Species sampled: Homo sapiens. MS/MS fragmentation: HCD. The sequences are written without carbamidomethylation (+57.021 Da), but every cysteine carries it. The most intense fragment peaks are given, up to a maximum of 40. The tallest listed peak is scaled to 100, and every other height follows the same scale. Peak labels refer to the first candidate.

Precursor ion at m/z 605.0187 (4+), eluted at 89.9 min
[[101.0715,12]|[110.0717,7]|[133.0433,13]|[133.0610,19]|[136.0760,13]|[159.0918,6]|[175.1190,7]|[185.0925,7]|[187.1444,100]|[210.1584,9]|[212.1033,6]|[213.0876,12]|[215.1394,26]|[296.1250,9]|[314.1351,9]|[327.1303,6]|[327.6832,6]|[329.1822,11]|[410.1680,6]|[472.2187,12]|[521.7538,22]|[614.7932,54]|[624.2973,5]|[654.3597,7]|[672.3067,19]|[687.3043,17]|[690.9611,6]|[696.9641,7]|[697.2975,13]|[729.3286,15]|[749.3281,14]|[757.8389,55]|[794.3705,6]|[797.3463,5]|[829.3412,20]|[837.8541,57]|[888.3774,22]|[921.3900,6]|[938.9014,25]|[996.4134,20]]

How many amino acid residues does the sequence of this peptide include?
Number of residues: 19.

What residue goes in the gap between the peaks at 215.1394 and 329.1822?
The distance between the peaks is 114.0428, which fits the residue mass of asparagine (N), 114.0429.

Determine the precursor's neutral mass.
Neutral mass = 4 × (m/z − 1.00728) = 2416.046 Da.

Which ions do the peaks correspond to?
175.1190 (y1), 654.3597 (y4), 327.6832 (y4^2), 472.2187 (y6^2), 521.7538 (y7^2), 614.7932 (y8^2), 672.3067 (y9^2), 729.3286 (y10^2), 757.8389 (y11^2), 837.8541 (y12^2), 888.3774 (y13^2), 938.9014 (y14^2), 996.4134 (y15^2), 696.9641 (y16^3), 215.1394 (b2), 329.1822 (b3), 749.3281 (y11-NH3^2), 829.3412 (y12-NH3^2), 624.2973 (b6-H2O), 187.1444 (a2), 185.0925 (int(PD-CO)), 212.1033 (int(NP)), 213.0876 (int(PD)), 296.1250 (int(PDT-H2O)), 314.1351 (int(PDT)), 327.1303 (int(NPD)), 110.0717 (immonium H), 133.0433 (immonium C(cam)), 159.0918 (immonium W), 697.2975 (y16^3 iso1)

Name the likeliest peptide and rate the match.
TINPDTTCGNDWVCEHRWR
How sure: 0.99

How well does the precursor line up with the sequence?
A theoretical m/z of 605.0182 puts the error at +0.8 ppm.

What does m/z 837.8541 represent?
The ion observed at m/z 837.8541 is y12^2. It represents the last 12 residues (CGNDWVCEHRWR), charge 2+.

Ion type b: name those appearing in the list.
b2 and b3.

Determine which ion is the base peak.
The ion a2 accounts for m/z 187.1444: the first 2 residues (TI), charge 1+, minus CO.